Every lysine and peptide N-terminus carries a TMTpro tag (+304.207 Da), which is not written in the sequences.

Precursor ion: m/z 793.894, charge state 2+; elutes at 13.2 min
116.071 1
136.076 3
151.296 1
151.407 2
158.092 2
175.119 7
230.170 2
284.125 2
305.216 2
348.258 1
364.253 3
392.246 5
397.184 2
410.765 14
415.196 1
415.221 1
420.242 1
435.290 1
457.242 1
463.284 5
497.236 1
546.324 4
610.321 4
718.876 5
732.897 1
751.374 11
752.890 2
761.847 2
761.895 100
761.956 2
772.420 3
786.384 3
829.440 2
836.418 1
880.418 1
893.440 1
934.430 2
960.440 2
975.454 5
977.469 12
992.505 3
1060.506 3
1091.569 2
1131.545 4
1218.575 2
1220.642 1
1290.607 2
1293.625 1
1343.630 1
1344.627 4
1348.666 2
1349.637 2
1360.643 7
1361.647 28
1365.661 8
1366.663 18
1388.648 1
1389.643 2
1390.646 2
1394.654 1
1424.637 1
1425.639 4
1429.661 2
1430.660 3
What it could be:
* SAM(+15.99)PEGYVQER (confident, 99%)
Modifications: oxidation on M3; Theoretical neutral mass: 1585.7731 Da; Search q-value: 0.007; Taxon: Aequorea victoria; Observed mass: 1585.773 Da; Order taken from the database: Y7-E10
Ion assignments:
761.895	p-CH4SO++
977.469	y8
751.374	y6
175.119	y1
463.284	b2
392.246	b1
610.321	b3
1131.545	y10-CH4SO
546.324	b3-CH4SO
136.076	imm. Y
1060.506	y9-CH4SO
992.505	b7-CH4SO
364.253	a1
772.420	b5-CH4SO
1091.569	b8-CH4SO
305.216	intact tag
829.440	b6-CH4SO
1348.666	b10-CH4SO
960.440	y8-NH3
158.092	y1-NH3
435.290	a2
1394.654	b10-H2O
880.418	y7
415.196	y3-NH3
836.418	b5
893.440	b6

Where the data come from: Sample species: Mus musculus. Conditions of this sample: extract: streptavidin-enriched biotinylated proteins; fraction: fraction 3. The digestion used trypsin. The technique used to fragment the peptides was HCD.